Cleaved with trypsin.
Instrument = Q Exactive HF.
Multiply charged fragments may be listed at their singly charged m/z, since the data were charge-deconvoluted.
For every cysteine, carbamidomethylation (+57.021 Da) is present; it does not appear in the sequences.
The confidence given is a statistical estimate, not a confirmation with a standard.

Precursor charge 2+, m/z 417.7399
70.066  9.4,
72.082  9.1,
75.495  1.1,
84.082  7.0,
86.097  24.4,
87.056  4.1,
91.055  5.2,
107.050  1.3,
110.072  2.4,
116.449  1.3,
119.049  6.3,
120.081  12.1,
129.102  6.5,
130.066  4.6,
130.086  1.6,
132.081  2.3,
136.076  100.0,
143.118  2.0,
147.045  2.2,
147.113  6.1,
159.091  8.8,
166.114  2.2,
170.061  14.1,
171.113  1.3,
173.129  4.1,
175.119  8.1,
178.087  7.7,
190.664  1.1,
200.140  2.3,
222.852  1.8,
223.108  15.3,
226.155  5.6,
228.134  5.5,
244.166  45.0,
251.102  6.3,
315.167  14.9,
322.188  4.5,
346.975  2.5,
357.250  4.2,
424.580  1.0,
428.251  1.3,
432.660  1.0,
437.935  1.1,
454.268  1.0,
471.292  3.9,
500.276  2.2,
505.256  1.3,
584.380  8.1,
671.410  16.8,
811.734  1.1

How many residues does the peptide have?
It has 7 residues.

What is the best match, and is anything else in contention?
YSLNLPK - almost certain, 99%

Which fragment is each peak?
70.066 immonium P
84.082 immonium K-NH3
86.097 immonium L/I
87.056 immonium N
129.102 y1-H2O+
130.086 y1-NH3+
136.076 immonium Y
147.113 y1+
200.140 internal LN-CO
223.108 a2+
226.155 y2-H2O+
228.134 internal LN
244.166 y2+
251.102 b2+
315.167 internal SLN
357.250 y3+
428.251 internal SLNL
454.268 y4-NH3+
471.292 y4+
584.380 y5+
671.410 y6+

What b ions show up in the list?
b2.

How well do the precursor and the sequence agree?
The computed m/z is 417.7396; the error is therefore +0.7 ppm.

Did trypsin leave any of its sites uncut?
Zero.

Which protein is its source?
3-isopropylmalate dehydrogenase (BJF96_g4458, A0AA44WK55), residues 315 to 321; it is shared, with other genes numbering 1.